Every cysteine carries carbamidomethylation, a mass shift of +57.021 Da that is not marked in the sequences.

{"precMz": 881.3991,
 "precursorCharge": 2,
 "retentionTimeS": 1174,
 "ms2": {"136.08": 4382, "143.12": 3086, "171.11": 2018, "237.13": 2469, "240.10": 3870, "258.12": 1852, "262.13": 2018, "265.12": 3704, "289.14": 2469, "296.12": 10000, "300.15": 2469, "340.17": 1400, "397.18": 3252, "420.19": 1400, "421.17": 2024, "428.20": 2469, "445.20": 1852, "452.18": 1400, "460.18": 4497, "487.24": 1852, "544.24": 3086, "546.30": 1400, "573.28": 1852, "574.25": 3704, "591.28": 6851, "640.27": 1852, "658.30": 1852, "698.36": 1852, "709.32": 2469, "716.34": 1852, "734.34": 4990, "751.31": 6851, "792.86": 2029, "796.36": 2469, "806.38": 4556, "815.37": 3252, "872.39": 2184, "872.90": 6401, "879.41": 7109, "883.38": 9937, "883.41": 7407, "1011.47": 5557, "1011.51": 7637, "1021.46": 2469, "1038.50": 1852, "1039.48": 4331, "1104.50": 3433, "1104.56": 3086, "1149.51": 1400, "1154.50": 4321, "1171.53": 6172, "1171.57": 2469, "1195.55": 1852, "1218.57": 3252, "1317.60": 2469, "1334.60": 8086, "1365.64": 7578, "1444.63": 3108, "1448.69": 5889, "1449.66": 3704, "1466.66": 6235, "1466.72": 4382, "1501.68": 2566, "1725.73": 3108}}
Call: GIEQYCKPGANFTYN, probability 0.99
Modifications: only the fixed ones | Cleavages seen: 11 of 14 | Observed mass: 1760.784 Da | Cleavage: one end was not made by the enzyme
What each peak is: 296.12: y2 +YN, 544.24: y4 +FT, 883.38: y8, 1011.47: y9 +K, 1171.53: y10 +C, 1334.60: y11 +Y, 796.36: y13 2+ +EQ, 300.15: b3 +GIE, 591.28: b5 +QY, 751.31: b6 +C, 879.41: b7 +K, 1104.50: b10 +PGA, 1218.57: b11 +N, 1365.64: b12 +F, 1466.66: b13 +T, 815.37: b14 2+ +Y, 640.27: y5-H2O, 1154.50: y10-NH3, 1444.63: y12-H2O, 574.25: b5-NH3, 1448.69: b13-H2O, 1449.66: b13-NH3, 806.38: b14-H2O 2+, 143.12: a2, 872.39: prec-H2O 2+, 872.90: prec-NH3 2+, 340.17: int PGAN, 421.17: int EQY, 136.08: Imm-Y

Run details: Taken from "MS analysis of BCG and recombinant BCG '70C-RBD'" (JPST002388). Conditions of this sample: organism: Mycobacterium bovis BCG; medium: Sauton medium; extract: SDS-PAGE gel band, in-gel trypsin digest. Digest: trypsin. Data were collected on TripleTOF 5600.